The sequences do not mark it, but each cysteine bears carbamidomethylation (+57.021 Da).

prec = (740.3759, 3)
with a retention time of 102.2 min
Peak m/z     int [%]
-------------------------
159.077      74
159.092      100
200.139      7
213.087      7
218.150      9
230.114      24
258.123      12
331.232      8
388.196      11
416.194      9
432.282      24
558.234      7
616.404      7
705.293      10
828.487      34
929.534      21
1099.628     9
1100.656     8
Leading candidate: TGAWFGFSHEGITPDAITLAK
Match confidence: confident
Modifications: none | Formula: C103H151N25O30 | Calculated monoisotopic mass: 2218.1059 Da | Intensity explained: 93% | Backbone bonds with an ion: 10 of 20 | Neutral mass: 2218.106 Da
Ions assigned: b2 at 159.077, imm. W at 159.092, y2-H2O at 200.139, PD internal at 213.087, y2 at 218.150, b3 at 230.114, AW internal at 258.123, y3 at 331.232, a4 at 388.196, b4 at 416.194, y4 at 432.282, y6 at 616.404, y8 at 828.487, y9 at 929.534, y11 at 1099.628

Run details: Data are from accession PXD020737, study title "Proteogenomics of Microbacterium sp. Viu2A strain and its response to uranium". Sample from Microbacterium sp. Sample details: strain: Viu2A. For digestion, trypsin was used. MS instrument: Q Exactive HF.